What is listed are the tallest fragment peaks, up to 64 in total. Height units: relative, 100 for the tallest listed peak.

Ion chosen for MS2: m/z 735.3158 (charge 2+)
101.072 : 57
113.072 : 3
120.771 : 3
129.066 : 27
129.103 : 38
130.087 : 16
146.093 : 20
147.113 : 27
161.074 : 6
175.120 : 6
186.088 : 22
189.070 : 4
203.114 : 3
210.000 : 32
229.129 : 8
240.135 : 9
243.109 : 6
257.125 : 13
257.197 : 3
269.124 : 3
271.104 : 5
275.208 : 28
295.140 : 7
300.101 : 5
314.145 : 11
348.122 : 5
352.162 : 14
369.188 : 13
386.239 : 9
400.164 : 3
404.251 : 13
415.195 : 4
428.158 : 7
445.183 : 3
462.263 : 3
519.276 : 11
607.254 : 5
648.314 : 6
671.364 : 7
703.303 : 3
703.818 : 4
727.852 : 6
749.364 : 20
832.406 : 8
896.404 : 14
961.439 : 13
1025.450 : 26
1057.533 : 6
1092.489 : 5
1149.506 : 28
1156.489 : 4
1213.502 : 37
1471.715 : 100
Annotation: 147.113 (y1 +K) | 275.208 (y2 +K) | 404.251 (y3 +E) | 519.276 (y4 +D) | 648.314 (y5 +E) | 749.364 (y6 +T) | 896.404 (y7 +M[Oxidation]) | 1025.450 (y8 +E) | 1156.489 (y9 +M) | 1213.502 (y10 +G) | 607.254 (y10++) | 129.066 (b2 +AG) | 257.125 (b3 +Q) | 314.145 (b4 +G) | 445.183 (b5 +M) | 129.103 (y1-H2O) | 130.087 (y1-NH3) | 257.197 (y2-H2O) | 386.239 (y3-H2O) | 832.406 (y7-CH4SO) | 1092.489 (y9-CH4SO) | 1149.506 (y10-CH4SO) | 428.158 (b5-NH3) | 101.072 (a2) | 229.129 (a3) | 161.074 (internal GM-CO) | 186.088 (internal GQ) | 189.070 (internal GM) | 243.109 (internal GQG)
Proposed peptides:
- AGQGMEM[Oxidation]TEDEKK (near certain)
Elemental formula: C57H96N16O25S2
Theoretical neutral mass: 1468.6174 Da
Share of listed intensity explained: 63%
Cleavages seen: 11 of 12
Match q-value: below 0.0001
Protein's organism: Bacillus subtilis
Measured neutral mass: 1468.617 Da
Order taken from the database: A1-G2

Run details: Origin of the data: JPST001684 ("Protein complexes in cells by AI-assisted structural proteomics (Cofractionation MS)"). In terms of species, the sample is from Bacillus subtilis subsp. subtilis str. 168. Protease for the digest: trypsin. The spectra were recorded on Q Exactive.